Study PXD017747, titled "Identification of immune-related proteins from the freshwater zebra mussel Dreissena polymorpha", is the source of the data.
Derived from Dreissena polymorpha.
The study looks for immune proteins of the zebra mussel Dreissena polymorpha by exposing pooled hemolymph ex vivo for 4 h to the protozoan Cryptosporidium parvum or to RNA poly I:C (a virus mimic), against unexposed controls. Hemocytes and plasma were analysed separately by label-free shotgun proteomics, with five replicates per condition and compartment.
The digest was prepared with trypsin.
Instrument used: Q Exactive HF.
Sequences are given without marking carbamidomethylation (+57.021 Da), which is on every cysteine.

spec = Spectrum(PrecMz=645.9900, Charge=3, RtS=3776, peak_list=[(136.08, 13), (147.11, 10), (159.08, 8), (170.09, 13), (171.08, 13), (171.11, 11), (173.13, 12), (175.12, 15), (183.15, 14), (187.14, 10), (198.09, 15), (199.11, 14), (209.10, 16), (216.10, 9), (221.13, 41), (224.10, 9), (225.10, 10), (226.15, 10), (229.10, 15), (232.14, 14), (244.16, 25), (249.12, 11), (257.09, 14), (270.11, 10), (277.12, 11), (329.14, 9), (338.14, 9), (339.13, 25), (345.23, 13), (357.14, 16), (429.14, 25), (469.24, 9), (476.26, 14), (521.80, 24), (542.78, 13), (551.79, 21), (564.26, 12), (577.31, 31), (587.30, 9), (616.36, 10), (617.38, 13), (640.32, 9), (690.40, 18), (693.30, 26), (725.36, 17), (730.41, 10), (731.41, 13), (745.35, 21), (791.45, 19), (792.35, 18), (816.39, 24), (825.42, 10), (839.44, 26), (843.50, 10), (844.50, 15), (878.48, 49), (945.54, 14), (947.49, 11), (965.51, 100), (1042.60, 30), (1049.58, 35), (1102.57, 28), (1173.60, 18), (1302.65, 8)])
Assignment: QSASLFEAHSSTLTMIGR
Confidence: 0.99
Alternative assignments: none
Modifications: none | Monoisotopic mass: 1934.9520 Da | Intensity explained: 53% | Bonds covered: 15 of 17 | From protein: Asl1-like glycosyl hydrolase catalytic domain-containing protein (DPMN_048443, A0A9D4DA12) | Precursor neutral mass: 1934.948 Da
Labelled peaks:
159.08 int. SA
171.11 int. IG
175.12 y1
198.09 b2-H2O
209.10 int. AH
216.10 b2
225.10 int. HS
232.14 y2
249.12 int. FE-CO
270.11 b3-NH3
277.12 int. FE
345.23 y3
357.14 b4-NH3
469.24 b5-H2O
476.26 y4
542.78 y10-H2O²⁺
551.79 y10²⁺
564.26 b11-H2O²⁺
577.31 y5
587.30 y11²⁺
640.32 prec-NH3³⁺
690.40 y6
725.36 y13²⁺
745.35 b7-H2O
791.45 y7
816.39 b8-H2O
825.42 y15²⁺
878.48 y8
947.49 y9-H2O
965.51 y9
1102.57 y10
1173.60 y11
1302.65 y12